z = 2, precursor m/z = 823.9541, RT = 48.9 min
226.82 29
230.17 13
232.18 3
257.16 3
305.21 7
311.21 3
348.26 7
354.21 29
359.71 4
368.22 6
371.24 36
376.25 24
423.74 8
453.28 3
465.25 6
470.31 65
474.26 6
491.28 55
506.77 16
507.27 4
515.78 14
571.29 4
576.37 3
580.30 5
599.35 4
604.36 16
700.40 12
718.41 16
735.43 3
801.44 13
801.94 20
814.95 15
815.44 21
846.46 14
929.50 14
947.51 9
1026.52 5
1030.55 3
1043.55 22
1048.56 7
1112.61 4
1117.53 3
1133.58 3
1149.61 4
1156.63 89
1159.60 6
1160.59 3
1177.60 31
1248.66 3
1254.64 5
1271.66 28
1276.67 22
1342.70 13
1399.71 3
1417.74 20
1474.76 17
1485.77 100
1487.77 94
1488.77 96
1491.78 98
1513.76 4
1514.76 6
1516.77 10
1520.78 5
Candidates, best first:
- [TMTpro]-ADINQTTEVPVR (secure, 99%)
Elemental formula: C64[13C]7H120N18[15N]2O24
Error: -1.4 ppm
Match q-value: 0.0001
Source protein: Fimbrial assembly protein (pilQ, Q6MPI6)
Protein's organism: Bdellovibrio bacteriovorus
Stretches of unproven order: P10-R12
Fragment annotation: 371.24 = y3, 470.31 = y4, 599.35 = y5, 700.40 = y6, 801.44 = y7, 929.50 = y8, 465.25 = y8(2+), 1043.55 = y9, 1156.63 = y10, 1271.66 = y11, 376.25 = b1, 491.28 = b2, 604.36 = b3, 718.41 = b4, 846.46 = b5, 947.51 = b6, 1048.56 = b7, 1177.60 = b8, 1276.67 = b9, 257.16 = y2-NH3, 354.21 = y3-NH3, 453.28 = y4-NH3, 1026.52 = y9-NH3, 1254.64 = y11-NH3, 1030.55 = b7-H2O, 348.26 = a1, 576.37 = a3, 1149.61 = a8, 814.95 = parent-H2O(2+), 815.44 = parent-NH3(2+), 305.21 = whole tag

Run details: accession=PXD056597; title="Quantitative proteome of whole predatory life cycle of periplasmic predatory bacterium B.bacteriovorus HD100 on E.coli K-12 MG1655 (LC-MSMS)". Sample organism: Bdellovibrio bacteriovorus HD100. The sample: strain: HD100 and K-12 MG1655; material: cell pellet; genotype: wild type; medium: Ca/HEPES buffer. Enzymatic digestion was performed using trypsin. Measured on Orbitrap Fusion Lumos.